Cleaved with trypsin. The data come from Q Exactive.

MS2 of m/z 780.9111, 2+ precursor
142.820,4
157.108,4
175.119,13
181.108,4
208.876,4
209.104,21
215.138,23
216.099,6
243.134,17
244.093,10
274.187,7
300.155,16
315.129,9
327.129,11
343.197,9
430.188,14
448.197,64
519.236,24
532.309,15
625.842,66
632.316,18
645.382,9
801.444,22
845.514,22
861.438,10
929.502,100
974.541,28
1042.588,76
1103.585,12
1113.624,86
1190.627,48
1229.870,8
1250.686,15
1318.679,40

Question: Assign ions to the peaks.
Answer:
929.502 → y9
1113.624 → y11
1042.588 → y10
625.842 → y12(2+)
448.197 → b3
519.236 → b4
801.444 → y7
209.104 → internal-HA
632.316 → b5
1250.686 → y12
430.188 → b3-H2O
175.119 → y1
274.187 → y2
181.108 → internal-HA-CO
157.108 → y1-H2O

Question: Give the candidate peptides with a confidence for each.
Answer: YFHALGAGVIEEVR
Assignment confidence: 99%
Runners-up: none in contention
Another precursor seems to contribute: LEGASEESLLSQGLK (2+, m/z 780.91): b2 243.134, b3 300.155, y5 532.309, y10 1103.585, y11 1190.627, y13 1318.679